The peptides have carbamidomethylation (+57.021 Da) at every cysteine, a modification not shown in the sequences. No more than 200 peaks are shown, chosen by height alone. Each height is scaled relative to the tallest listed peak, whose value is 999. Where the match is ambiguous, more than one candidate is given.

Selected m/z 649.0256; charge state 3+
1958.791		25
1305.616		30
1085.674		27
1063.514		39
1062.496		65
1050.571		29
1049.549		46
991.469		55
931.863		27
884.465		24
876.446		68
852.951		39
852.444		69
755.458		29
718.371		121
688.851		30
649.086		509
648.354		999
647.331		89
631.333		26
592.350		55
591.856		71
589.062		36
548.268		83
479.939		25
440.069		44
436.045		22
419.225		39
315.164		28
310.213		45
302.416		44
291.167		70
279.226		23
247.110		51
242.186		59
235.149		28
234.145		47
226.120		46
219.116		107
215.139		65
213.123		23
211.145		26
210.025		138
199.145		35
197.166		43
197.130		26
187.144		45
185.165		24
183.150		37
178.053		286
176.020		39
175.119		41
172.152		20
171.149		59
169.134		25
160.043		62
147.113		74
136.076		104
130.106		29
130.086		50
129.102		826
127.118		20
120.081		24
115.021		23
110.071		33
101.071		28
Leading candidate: KLTLLADKADSAAVEQGSK (99%)
Modifications: none | Calculated mass: 1944.0528 Da | Intensity explained: 35% | Bond coverage: 13 of 18
Identified fragments:
- 129.102: y1-H2O
- 718.371: y7
- 647.331: y6
- 548.268: y5
- 147.113: y1
- 291.167: y3
- 852.444: y17++
- 876.446: y9
- 1062.496: y11
- 242.186: b2
- 991.469: y10
- 130.086: y1-NH3
- 234.145: y2
- 852.951: y17++ iso1
- 419.225: y4
- 1305.616: y13
- 755.458: b7
- 130.106: y1-H2O iso1
- 101.071: imm(Q)
- 315.164: y6-H2O++

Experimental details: Protein cleavage by trypsin. Instrument for these spectra: Orbitrap Fusion. The software merged each recognised isotope cluster into one peak at charge 1.